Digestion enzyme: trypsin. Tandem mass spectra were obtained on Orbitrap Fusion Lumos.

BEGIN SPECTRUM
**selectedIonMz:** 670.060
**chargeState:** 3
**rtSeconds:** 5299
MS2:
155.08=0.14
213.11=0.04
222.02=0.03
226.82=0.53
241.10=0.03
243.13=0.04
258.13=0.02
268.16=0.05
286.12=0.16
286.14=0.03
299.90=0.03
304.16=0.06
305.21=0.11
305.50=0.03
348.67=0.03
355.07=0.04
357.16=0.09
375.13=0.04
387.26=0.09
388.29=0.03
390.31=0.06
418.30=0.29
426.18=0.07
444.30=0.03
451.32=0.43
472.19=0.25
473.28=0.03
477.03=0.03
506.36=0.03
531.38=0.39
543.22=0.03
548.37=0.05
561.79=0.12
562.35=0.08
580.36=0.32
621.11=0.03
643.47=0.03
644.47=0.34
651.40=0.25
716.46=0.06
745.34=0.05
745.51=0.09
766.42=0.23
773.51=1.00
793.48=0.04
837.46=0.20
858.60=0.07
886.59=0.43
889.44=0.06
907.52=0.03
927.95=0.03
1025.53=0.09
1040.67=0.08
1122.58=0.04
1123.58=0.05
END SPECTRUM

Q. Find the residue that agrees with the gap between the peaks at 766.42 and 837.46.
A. The peaks are 71.04 apart, matching alanine (A) with residue mass 71.04.

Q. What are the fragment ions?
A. y1 +K(+304.21) (451.32), y2 +E (580.36), y3 +A (651.40), y4 +D (766.42), y5 +A (837.46), y7 +GM (1025.53), y8 +P (1122.58), y8^2+ (561.79), b1 +(+304.21)-I (418.30), b2 +L (531.38), b3 +I (644.47), b4 +Q(+0.98) (773.51), b5 +L (886.59), b7 +PG (1040.67), y2-18 (562.35), a1 (390.31), a4 (745.51), a5 (858.60), internal-PG (155.08), internal-IQ(+0.98) (243.13), internal-LPG (268.16), internal-PGM (286.12), internal-PGMA (357.16), internal-GMAD (375.13), internal-PGMAD (472.19), internal-PGMADA (543.22), cleaved tag (305.21), y8 isotope (1123.58)

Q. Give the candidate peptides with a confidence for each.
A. (+304.21)-ILIQ(+0.98)LPGMADAEK(+304.21)
How sure: 99%

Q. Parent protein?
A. Protein translocase subunit SecD (secD, Q6MKZ2), residues 179 to 191.

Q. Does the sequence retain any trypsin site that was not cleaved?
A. No missed cleavages.